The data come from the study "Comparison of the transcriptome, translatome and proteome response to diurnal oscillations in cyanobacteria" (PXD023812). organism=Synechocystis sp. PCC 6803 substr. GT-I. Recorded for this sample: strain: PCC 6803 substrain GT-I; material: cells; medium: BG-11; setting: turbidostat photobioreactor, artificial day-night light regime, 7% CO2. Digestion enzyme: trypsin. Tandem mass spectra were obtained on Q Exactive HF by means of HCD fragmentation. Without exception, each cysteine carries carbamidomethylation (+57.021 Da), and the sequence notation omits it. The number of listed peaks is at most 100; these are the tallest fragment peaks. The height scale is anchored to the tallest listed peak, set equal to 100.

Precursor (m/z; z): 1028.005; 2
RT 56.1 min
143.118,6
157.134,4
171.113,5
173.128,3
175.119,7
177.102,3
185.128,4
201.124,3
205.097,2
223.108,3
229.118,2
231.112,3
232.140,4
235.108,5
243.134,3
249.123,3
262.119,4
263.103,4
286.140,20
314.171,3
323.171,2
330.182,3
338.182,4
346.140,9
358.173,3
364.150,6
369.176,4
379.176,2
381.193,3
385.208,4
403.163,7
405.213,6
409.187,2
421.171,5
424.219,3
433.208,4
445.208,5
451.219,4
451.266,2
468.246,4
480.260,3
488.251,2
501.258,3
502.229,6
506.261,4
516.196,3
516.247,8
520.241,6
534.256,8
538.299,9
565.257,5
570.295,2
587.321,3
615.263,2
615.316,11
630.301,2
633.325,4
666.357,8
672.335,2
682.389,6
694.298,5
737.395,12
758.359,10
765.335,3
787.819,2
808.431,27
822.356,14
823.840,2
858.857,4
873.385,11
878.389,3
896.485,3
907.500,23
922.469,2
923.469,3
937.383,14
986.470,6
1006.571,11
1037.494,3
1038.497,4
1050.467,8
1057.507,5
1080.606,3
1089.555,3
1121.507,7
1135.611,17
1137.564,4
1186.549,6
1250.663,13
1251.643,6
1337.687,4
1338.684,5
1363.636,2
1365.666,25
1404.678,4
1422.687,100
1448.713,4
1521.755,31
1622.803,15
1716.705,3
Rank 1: GIDFTVGN(+0.98)DEVVAAQSLYR
Estimated probability: 95%
Mods: deamidation on N8; Chemical formula: C90H139N23O32; Theoretical neutral mass: 2053.9956 Da; Share of listed intensity explained: 59%; Backbone bonds with an ion: 16 of 18; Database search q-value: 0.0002; Protein match: Probable 2-phosphosulfolactate phosphatase (comB, P73849); Residues the ladder does not order: G1-I2, N8-D9
Fragment assignments: 143.12 = a2 | 171.11 = b2 | 173.13 = TV-CO internal | 175.12 = y1 | 201.12 = TV internal | 229.12 = ID internal | 231.11 = FT-H2O internal | 235.11 = DF-CO internal | 249.12 = FT internal | 263.10 = DF internal | 286.14 = b3 | 338.18 = y2 | 346.14 = DFT-H2O internal | 358.17 = AAQS internal | 364.15 = DFT internal | 405.21 = a4 | 433.21 = b4 | 451.27 = y3 | 506.26 = a5 | 516.25 = b5-H2O | 534.26 = b5 | 538.30 = y4 | 615.32 = b6-H2O | 633.33 = b6 | 666.36 = y5 | 672.34 = b7-H2O | 737.40 = y6 | 808.43 = y7 | 907.50 = y8 | 1006.57 = y9 | 1135.61 = y10 | 1365.67 = y12 | 1404.68 = y13-H2O | 1422.69 = y13 | 1521.76 = y14 | 1622.80 = y15